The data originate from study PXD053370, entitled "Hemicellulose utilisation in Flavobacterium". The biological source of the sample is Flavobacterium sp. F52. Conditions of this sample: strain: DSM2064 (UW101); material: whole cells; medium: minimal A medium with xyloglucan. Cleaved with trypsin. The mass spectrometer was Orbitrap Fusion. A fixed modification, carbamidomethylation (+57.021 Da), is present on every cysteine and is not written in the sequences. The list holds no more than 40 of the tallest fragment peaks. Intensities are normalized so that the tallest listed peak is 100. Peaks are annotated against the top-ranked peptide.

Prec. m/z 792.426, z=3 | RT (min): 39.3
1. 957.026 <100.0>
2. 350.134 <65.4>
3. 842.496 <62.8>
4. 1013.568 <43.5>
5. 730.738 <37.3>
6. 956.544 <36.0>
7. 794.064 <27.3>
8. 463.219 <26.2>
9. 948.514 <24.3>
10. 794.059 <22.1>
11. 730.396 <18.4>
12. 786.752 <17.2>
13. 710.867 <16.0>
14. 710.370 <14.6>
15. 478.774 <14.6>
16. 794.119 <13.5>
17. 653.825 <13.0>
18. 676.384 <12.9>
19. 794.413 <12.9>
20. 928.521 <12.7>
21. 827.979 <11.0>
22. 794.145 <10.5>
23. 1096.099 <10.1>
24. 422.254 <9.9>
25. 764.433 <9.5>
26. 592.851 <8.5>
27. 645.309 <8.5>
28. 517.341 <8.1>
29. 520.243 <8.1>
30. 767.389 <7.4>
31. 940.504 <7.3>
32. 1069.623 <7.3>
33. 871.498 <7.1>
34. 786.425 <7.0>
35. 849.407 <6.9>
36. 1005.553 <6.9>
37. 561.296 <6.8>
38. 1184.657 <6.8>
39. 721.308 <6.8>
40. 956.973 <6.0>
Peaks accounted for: 517.341 -> y4+, 842.496 -> y7+ +PLD, 956.544 -> y8+ +N, 478.774 -> y8++, 1069.623 -> y9+ +I, 827.979 -> y14++, 871.498 -> y15++ +S, 928.521 -> y16++ +N, 957.026 -> y17++ +G, 1013.568 -> y18++ +I, 350.134 -> b3+ +DAY, 463.219 -> b4+ +I, 520.243 -> b5+ +G, 721.308 -> b7+ +NS, 849.407 -> b8+ +K, 653.825 -> b12++, 710.370 -> b13++ +I, 767.389 -> b14++ +N, 948.514 -> y17-NH3++, 645.309 -> b12-NH3++, 786.425 -> prec-H2O+++, 786.752 -> prec-NH3+++, 710.867 -> b13++ M+1
Candidate: DAYIGNSKPVFNINPLDELKK (prob. 99%)
Theoretical neutral mass: 2374.2533 Da; Order not fixed by the main ion series: D1-Y3, P9-N12, P15-D17, E18-K21